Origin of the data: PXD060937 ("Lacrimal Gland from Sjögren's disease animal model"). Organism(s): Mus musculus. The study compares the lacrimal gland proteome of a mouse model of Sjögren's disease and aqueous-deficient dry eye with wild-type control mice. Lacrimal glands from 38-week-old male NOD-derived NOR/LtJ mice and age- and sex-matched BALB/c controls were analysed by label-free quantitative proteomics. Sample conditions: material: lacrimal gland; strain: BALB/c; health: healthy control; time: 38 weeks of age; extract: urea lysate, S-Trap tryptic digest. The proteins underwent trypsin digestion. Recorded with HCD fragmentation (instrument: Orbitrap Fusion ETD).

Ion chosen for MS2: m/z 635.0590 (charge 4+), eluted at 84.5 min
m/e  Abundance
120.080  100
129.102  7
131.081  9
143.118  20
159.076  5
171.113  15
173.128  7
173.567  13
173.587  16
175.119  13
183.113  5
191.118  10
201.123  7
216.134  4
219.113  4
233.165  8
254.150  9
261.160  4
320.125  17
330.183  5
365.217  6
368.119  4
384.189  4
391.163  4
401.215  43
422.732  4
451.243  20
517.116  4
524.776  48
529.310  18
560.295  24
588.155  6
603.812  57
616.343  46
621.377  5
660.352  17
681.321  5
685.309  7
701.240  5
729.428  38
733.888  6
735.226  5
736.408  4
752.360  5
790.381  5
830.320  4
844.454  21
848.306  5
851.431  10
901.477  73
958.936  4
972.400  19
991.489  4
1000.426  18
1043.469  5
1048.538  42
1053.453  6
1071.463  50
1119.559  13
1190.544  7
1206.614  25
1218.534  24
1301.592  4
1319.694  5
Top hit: VASILHDDC[Methylthio]AFLSAFGDLSKPER (confidence 99%)
Intensity explained: 87%
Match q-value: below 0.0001
Protein: Endoplasmic reticulum resident protein 44 (Erp44, Q9D1Q6)
Organism: Mus musculus
Peak identities: 120.08 (imm F), 131.08 (AS-CO internal), 143.12 (a2), 159.08 (AS internal), 171.11 (b2), 173.13 (SI-CO internal), 175.12 (y1), 183.11 (SI-H2O internal), 191.12 (AF-CO internal), 201.12 (SI internal), 216.13 (SK internal), 219.11 (AF internal), 233.17 (FL-CO internal), 261.16 (FL internal), 320.13 (FGD internal), 365.22 (y6++), 368.12 (HDD internal), 384.19 (y3-NH3), 391.16 (AFGD internal), 401.22 (y3), 422.73 (y7++), 451.24 (y8++), 517.12 (HDDC[Methylthio] internal), 524.78 (y9++), 529.31 (y4), 560.30 (y10++), 603.81 (y11++), 616.34 (y5), 621.38 (b6), 660.35 (y12++), 685.31 (y18+++), 729.43 (y6), 733.89 (y13++), 736.41 (b7), 844.45 (y7), 851.43 (b8), 901.48 (y8), 958.94 (y17++), 1000.43 (b9), 1043.47 (a10), 1048.54 (y9), 1053.45 (b10-H2O), 1071.46 (b10), 1190.54 (a11), 1206.61 (y11), 1218.53 (b11), 1319.69 (y12)